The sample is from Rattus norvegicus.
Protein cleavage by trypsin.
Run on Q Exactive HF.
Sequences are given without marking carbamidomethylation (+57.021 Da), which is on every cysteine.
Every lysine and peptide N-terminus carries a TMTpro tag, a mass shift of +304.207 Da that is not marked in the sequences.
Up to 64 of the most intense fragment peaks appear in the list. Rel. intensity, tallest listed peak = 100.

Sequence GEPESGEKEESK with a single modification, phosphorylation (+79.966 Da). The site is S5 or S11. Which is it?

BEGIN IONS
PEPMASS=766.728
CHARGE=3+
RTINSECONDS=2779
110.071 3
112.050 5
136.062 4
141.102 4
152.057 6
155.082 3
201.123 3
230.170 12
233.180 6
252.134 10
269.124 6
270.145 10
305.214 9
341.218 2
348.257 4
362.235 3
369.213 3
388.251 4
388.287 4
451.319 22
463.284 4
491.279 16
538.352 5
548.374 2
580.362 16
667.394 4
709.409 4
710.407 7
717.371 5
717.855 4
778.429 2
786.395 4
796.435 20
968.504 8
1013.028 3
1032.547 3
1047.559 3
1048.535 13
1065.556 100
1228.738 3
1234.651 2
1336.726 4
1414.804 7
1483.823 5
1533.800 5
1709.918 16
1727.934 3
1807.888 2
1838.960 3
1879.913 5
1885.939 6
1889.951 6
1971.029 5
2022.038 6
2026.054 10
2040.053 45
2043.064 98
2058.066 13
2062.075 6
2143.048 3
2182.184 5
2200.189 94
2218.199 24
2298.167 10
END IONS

GEPES[+79.9663]GEKEESK, with S5 as the site. With the modification on S5 there is a fit to y2+ at 538.352, y4+ at 796.435 and y7+ at 1414.804; with it on S11 there is not.

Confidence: near certain
What each peak is:
y1+: 451.319
y4+: 796.435
y10-H3PO4+: 1709.918
b2+: 491.279
p+: 2298.167
whole tag: 305.214
y7+: 1414.804
b4+: 717.371
y8-H3PO4+: 1483.823
y2+: 538.352
b9-H3PO4+: 1533.800
b5-H3PO4+: 786.395
a2+: 463.284
y3+: 667.394
b1+: 362.235
y5+: 1228.738
y11-H3PO4+: 1838.960
y10+: 1807.888
y4-H2O+: 778.429